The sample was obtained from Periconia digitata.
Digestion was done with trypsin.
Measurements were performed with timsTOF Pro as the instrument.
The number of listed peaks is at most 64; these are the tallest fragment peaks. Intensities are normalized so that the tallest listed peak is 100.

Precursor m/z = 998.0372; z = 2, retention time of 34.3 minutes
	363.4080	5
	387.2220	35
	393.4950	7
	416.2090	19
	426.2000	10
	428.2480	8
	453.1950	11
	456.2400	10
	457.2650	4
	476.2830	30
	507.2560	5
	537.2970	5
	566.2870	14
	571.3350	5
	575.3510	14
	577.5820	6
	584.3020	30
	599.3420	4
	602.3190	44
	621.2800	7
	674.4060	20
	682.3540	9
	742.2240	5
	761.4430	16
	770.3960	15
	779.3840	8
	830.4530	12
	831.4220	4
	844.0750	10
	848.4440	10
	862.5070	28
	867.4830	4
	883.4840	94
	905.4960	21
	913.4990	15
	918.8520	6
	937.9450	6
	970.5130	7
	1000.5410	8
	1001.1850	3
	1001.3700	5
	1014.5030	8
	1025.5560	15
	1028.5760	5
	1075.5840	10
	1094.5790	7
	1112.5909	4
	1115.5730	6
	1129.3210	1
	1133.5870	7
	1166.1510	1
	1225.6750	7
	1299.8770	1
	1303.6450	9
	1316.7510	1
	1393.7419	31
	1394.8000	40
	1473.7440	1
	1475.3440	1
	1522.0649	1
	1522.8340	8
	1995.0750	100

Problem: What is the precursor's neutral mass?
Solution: Take the m/z, subtract 1.00728, multiply what remains by 2, and you get 1994.060 Da.

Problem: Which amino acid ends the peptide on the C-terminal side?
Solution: Arginine, i.e. R.

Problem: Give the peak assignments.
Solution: {"y4+": 476.2830, "y5+": 575.3510, "y7+": 761.4430, "y8+": 862.5070, "y9+": 1025.5560, "y10+": 1112.5909, "y11+": 1225.6750, "y13+": 1393.7419, "y16++": 848.4440, "b4+": 387.2220, "b6+": 602.3190, "b8+": 770.3960, "b9+": 883.4840, "b10+": 970.5130, "b11+": 1133.5870, "y10-H2O+": 1094.5790, "b5-H2O+": 456.2400, "b6-H2O+": 584.3020, "b7-NH3+": 682.3540, "b11-H2O+": 1115.5730, "b13-H2O+": 1303.6450, "precursor+": 1995.0750, "internal-ISSQ": 416.2090}

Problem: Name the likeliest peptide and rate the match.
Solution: {"SVISSQPALSYTSVVSTIR": 0.99}